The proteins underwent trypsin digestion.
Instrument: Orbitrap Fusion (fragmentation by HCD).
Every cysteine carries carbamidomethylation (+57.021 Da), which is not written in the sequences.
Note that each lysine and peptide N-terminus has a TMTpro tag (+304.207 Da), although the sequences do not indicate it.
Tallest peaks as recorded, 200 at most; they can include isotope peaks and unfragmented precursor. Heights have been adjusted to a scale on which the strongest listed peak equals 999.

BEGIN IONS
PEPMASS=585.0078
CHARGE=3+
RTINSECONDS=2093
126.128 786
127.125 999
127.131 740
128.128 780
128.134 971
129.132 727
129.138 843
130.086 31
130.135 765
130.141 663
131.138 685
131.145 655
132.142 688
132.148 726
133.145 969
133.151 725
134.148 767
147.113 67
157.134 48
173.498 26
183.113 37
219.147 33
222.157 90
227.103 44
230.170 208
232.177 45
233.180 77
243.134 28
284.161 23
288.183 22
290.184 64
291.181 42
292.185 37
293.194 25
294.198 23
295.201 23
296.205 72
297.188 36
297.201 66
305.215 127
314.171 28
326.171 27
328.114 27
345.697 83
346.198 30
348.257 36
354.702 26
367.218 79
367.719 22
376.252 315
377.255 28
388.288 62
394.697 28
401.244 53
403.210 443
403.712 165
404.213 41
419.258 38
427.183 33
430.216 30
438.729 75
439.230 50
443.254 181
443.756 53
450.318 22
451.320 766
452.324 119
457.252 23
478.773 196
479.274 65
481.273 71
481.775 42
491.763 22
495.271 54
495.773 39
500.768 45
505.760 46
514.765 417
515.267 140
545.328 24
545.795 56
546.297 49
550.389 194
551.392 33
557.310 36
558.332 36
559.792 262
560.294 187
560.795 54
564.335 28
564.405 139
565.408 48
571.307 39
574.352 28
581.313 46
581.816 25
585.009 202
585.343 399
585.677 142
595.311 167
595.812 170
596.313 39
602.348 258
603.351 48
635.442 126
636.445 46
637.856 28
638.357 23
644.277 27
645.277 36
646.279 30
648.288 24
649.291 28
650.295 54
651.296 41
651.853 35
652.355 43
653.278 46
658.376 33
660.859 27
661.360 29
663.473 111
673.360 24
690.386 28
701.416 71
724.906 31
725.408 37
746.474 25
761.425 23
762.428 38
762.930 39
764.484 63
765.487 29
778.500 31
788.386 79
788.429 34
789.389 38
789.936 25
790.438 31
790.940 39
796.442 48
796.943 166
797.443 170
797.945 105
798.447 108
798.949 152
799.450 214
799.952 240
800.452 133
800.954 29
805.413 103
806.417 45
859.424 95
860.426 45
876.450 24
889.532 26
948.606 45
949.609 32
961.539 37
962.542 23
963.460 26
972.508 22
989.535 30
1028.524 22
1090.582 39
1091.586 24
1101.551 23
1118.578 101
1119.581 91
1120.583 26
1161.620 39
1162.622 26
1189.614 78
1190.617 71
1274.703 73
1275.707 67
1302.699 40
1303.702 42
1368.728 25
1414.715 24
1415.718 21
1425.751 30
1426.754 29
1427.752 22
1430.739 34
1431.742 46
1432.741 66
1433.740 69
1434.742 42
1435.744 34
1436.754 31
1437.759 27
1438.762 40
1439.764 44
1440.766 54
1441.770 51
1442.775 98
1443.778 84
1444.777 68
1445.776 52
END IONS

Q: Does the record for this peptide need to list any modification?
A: No.

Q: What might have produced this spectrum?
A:
1) NRDDALEAIK: 99%

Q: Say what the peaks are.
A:
- 126.128: tag reporter
- 127.125: tag reporter
- 127.131: tag reporter
- 128.128: tag reporter
- 128.134: tag reporter
- 129.132: tag reporter
- 129.138: tag reporter
- 130.135: tag reporter
- 130.141: tag reporter
- 131.138: tag reporter
- 131.145: tag reporter
- 132.142: tag reporter
- 132.148: tag reporter
- 133.145: tag reporter
- 133.151: tag reporter
- 134.148: tag reporter
- 288.183: b2++
- 305.215: whole tag
- 314.171: int ALE
- 345.697: b3++
- 346.198: b3++ iso1
- 394.697: b4-NH3++
- 403.210: b4++
- 403.712: b4++ iso1
- 404.213: b4++ iso2
- 419.258: b1
- 430.216: b5-NH3++
- 438.729: b5++
- 439.230: b5++ iso1
- 451.320: y1
- 452.324: y1 iso1
- 495.271: b6++
- 495.773: b6++ iso1
- 558.332: b2-NH3
- 559.792: b7++
- 560.294: b7++ iso1
- 560.795: b7++ iso2
- 564.405: y2
- 565.408: y2 iso1
- 585.009: precursor+++
- 585.343: precursor+++ iso1
- 585.677: precursor+++ iso2
- 595.311: b8++
- 595.812: b8++ iso1
- 596.313: b8++ iso2
- 635.442: y3
- 636.445: y3 iso1
- 651.853: b9++
- 652.355: b9++ iso1
- 673.360: b3-NH3
- 690.386: b3
- 746.474: y4-H2O
- 764.484: y4
- 765.487: y4 iso1
- 788.386: b4-NH3
- 789.389: b4-NH3 iso1
- 805.413: b4
- 806.417: b4 iso1
- 859.424: b5-NH3
- 860.426: b5-NH3 iso1
- 876.450: b5
- 948.606: y6
- 949.609: y6 iso1
- 961.539: a6
- 962.542: a6 iso1
- 972.508: b6-NH3
- 989.535: b6
- 1090.582: a7
- 1091.586: a7 iso1
- 1101.551: b7-NH3
- 1118.578: b7
- 1119.581: b7 iso1
- 1120.583: b7 iso2
- 1161.620: a8
- 1162.622: a8 iso1
- 1189.614: b8
- 1190.617: b8 iso1
- 1274.703: a9
- 1275.707: a9 iso1
- 1302.699: b9
- 1303.702: b9 iso1

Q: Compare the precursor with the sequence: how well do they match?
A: Using the theoretical m/z of 585.0082, one obtains an error of -0.6 ppm.

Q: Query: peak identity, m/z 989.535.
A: Peak m/z 989.535 -> b6: the first 6 residues (NRDDAL), charge 1+.

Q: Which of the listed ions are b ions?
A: b1, b2, b3, b4, b5, b6, b7, b8 and b9.